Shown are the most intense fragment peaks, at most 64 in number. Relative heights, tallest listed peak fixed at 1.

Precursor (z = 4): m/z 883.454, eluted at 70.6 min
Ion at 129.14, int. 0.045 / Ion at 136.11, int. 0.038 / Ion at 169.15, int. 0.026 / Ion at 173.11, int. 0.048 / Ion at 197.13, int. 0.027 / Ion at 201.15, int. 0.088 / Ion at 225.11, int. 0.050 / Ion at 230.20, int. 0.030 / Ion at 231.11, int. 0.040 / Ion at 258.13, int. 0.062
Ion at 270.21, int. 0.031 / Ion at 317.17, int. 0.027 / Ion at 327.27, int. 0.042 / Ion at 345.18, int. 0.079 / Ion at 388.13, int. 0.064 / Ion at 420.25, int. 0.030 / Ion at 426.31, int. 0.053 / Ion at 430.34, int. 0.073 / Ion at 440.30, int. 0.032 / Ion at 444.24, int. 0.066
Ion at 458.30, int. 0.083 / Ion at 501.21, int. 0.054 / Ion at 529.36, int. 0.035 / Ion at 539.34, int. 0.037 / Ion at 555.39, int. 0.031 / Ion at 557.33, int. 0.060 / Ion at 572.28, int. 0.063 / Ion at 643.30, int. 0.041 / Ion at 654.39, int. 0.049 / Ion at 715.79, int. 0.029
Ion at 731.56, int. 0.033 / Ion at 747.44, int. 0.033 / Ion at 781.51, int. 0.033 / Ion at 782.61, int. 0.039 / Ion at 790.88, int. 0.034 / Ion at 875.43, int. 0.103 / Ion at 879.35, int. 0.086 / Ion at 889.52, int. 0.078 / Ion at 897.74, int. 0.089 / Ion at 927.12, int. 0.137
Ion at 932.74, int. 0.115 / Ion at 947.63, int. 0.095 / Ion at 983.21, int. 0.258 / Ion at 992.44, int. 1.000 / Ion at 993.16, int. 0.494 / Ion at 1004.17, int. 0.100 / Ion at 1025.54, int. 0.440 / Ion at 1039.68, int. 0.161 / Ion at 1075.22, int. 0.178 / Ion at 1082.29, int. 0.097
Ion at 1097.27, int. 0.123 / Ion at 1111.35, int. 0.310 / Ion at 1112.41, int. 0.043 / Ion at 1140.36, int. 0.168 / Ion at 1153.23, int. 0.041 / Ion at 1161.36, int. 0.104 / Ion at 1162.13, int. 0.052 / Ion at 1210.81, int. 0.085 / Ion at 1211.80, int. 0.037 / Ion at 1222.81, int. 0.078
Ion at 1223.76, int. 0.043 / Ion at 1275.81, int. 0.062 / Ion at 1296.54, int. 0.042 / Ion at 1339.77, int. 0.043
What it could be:
- LSSGIVPVTKEVQDITSSEVETAEQRPTESWK, probability 0.99
Elemental formula: C152H248N40O56
Calculated mass: 3529.7788 Da
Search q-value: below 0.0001
Precursor neutral mass: 3529.787 Da
Order taken from the database: T9-V12, S17-R26, P27-E29, S30-K32
Peaks accounted for:
Ion at 129.14, int. 0.045 <y_1-H2O> / Ion at 136.11, int. 0.038 <unassigned> / Ion at 169.15, int. 0.026 <unassigned> / Ion at 173.11, int. 0.048 <unassigned> / Ion at 197.13, int. 0.027 <unassigned> / Ion at 201.15, int. 0.088 <b_2> / Ion at 225.11, int. 0.050 <unassigned> / Ion at 230.20, int. 0.030 <unassigned> / Ion at 231.11, int. 0.040 <unassigned> / Ion at 258.13, int. 0.062 <unassigned>
Ion at 270.21, int. 0.031 <b_3-H2O> / Ion at 317.17, int. 0.027 <unassigned> / Ion at 327.27, int. 0.042 <b_4-H2O> / Ion at 345.18, int. 0.079 <b_4> / Ion at 388.13, int. 0.064 <unassigned> / Ion at 420.25, int. 0.030 <y_3> / Ion at 426.31, int. 0.053 <unassigned> / Ion at 430.34, int. 0.073 <unassigned> / Ion at 440.30, int. 0.032 <b_5-H2O> / Ion at 444.24, int. 0.066 <unassigned>
Ion at 458.30, int. 0.083 <b_5> / Ion at 501.21, int. 0.054 <unassigned> / Ion at 529.36, int. 0.035 <a_6> / Ion at 539.34, int. 0.037 <b_6-H2O> / Ion at 555.39, int. 0.031 <unassigned> / Ion at 557.33, int. 0.060 <b_6> / Ion at 572.28, int. 0.063 <unassigned> / Ion at 643.30, int. 0.041 <unassigned> / Ion at 654.39, int. 0.049 <b_7> / Ion at 715.79, int. 0.029 <unassigned>
Ion at 731.56, int. 0.033 <unassigned> / Ion at 747.44, int. 0.033 <y_6> / Ion at 781.51, int. 0.033 <unassigned> / Ion at 782.61, int. 0.039 <unassigned> / Ion at 790.88, int. 0.034 <unassigned> / Ion at 875.43, int. 0.103 <unassigned> / Ion at 879.35, int. 0.086 <precursor-H2O⁴⁺> / Ion at 889.52, int. 0.078 <unassigned> / Ion at 897.74, int. 0.089 <unassigned> / Ion at 927.12, int. 0.137 <y_24³⁺>
Ion at 932.74, int. 0.115 <y_16²⁺> / Ion at 947.63, int. 0.095 <unassigned> / Ion at 983.21, int. 0.258 <y_17²⁺> / Ion at 992.44, int. 1.000 <y_26³⁺> / Ion at 993.16, int. 0.494 <unassigned> / Ion at 1004.17, int. 0.100 <unassigned> / Ion at 1025.54, int. 0.440 <y_27³⁺> / Ion at 1039.68, int. 0.161 <y_18²⁺> / Ion at 1075.22, int. 0.178 <unassigned> / Ion at 1082.29, int. 0.097 <y_29³⁺>
Ion at 1097.27, int. 0.123 <y_19²⁺> / Ion at 1111.35, int. 0.310 <y_30³⁺> / Ion at 1112.41, int. 0.043 <unassigned> / Ion at 1140.36, int. 0.168 <y_31³⁺> / Ion at 1153.23, int. 0.041 <unassigned> / Ion at 1161.36, int. 0.104 <y_20²⁺> / Ion at 1162.13, int. 0.052 <unassigned> / Ion at 1210.81, int. 0.085 <b_12 or y_21²⁺> / Ion at 1211.80, int. 0.037 <unassigned> / Ion at 1222.81, int. 0.078 <unassigned>
Ion at 1223.76, int. 0.043 <unassigned> / Ion at 1275.81, int. 0.062 <unassigned> / Ion at 1296.54, int. 0.042 <unassigned> / Ion at 1339.77, int. 0.043 <unassigned>

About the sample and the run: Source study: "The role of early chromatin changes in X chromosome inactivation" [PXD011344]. The specimen is from Mus musculus. Experimental condition: strain: TX1072 female embryonic stem cell line or derived clone; material: embryonic stem cell nuclear extract; extract: anti-FLAG immunoprecipitation, on-bead digest. Protease used: trypsin. Note that the data were acquired on Orbitrap Fusion with HCD fragmentation. Fragment tolerance: 0.5 m/z.